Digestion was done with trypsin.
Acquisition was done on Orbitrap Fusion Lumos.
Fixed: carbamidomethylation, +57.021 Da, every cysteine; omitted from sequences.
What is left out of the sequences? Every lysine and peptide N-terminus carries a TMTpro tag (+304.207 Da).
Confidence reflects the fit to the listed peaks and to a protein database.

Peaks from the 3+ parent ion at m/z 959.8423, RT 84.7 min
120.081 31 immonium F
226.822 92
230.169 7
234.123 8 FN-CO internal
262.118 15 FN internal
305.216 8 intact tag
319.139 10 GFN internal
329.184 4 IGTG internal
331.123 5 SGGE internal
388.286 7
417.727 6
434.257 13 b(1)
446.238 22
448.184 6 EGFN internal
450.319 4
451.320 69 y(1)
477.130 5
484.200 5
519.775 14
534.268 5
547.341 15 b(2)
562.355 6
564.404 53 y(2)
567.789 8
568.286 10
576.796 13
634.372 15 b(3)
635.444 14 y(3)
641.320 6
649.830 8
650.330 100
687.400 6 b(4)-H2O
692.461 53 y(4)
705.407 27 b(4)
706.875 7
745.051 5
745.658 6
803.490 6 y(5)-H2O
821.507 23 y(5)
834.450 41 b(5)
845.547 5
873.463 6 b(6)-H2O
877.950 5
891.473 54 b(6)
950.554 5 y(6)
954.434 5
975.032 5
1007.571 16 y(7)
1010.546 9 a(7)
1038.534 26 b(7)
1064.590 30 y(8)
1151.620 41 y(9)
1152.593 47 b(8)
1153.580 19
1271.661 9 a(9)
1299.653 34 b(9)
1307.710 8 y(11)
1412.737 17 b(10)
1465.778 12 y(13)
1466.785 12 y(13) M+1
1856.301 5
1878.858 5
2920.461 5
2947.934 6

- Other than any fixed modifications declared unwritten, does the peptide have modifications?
  Nope.

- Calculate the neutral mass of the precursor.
  That works out to 2876.505 Da: (m/z − 1.00728) × 3.

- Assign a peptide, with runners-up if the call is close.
  * ELSAEGFNFIGTGVSGGEEGALK (99%)

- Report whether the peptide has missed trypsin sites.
  No missed cleavages.

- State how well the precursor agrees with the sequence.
  The computed m/z is 959.8424; the error is therefore -0.1 ppm.

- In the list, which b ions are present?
  b1, b2, b3, b4, b5, b6, b7, b8, b9 and b10.

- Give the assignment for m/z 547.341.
  Peak m/z 547.341 -> b(2): the first 2 residues (EL), charge 1+.